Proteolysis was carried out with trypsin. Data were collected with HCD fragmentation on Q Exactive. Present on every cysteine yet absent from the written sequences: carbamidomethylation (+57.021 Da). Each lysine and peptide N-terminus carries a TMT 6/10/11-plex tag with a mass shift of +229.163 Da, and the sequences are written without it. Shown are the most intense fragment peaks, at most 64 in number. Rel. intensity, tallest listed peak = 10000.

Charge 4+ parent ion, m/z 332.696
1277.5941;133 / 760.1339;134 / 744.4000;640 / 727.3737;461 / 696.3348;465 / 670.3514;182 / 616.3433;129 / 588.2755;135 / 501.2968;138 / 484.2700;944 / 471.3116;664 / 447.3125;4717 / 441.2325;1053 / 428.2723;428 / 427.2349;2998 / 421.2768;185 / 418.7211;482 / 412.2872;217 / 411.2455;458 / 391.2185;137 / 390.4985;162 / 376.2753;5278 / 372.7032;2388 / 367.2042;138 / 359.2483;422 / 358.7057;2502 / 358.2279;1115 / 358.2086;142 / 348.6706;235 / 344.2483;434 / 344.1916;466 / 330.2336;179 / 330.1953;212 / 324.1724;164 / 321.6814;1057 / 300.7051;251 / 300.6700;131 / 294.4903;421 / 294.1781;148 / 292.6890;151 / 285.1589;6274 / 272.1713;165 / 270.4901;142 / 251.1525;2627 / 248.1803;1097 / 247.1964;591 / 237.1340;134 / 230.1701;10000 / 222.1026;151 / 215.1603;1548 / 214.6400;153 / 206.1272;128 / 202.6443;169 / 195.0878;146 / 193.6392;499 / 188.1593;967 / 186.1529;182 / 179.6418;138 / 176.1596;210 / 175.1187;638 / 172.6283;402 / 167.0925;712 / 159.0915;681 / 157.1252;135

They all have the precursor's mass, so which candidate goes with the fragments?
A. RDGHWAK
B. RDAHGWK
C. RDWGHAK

C.

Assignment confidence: confident
Assignments:
mz,ion
159.0915,imm(W)
193.6392,b1^2
230.1701,tag ion
251.1525,b2^2
292.6890,y3^2
294.4903,b5^3
344.1916,b3^2
359.2483,y1-17
372.7032,b4^2
376.2753,y1
441.2325,b5^2
447.3125,y2
484.2700,b2-17
501.2968,b2
670.3514,b3-17
727.3737,b4-17
744.4000,b4